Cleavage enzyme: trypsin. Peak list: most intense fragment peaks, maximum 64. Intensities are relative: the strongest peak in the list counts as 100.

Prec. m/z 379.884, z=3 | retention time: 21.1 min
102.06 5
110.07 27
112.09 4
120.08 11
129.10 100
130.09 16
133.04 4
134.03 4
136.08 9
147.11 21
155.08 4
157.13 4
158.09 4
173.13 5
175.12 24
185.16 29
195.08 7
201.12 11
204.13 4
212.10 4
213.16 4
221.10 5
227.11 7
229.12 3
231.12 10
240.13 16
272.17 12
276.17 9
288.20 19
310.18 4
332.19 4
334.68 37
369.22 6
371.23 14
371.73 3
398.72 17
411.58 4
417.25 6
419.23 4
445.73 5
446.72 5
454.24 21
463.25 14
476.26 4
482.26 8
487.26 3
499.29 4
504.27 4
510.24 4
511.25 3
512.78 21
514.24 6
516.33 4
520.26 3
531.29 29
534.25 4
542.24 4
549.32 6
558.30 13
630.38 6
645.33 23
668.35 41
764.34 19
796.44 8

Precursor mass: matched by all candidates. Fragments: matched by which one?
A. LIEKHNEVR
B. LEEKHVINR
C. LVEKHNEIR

Answer C: LVEKHNEIR.

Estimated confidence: confident
Fragment assignments: 102.06 Imm-E | 110.07 Imm-H | 112.09 Imm-R-NH3 | 158.09 y1-NH3 | 175.12 y1 | 185.16 a2 | 201.12 internal VE-CO | 213.16 b2 | 229.12 internal VE | 288.20 y2 | 334.68 y5^2 | 398.72 y6^2 | 417.25 y3 | 454.24 y7-H2O^2 | 463.25 y7^2 | 482.26 b8^2 | 504.27 y8-NH3^2 | 512.78 y8^2 | 531.29 y4 | 668.35 y5 | 796.44 y6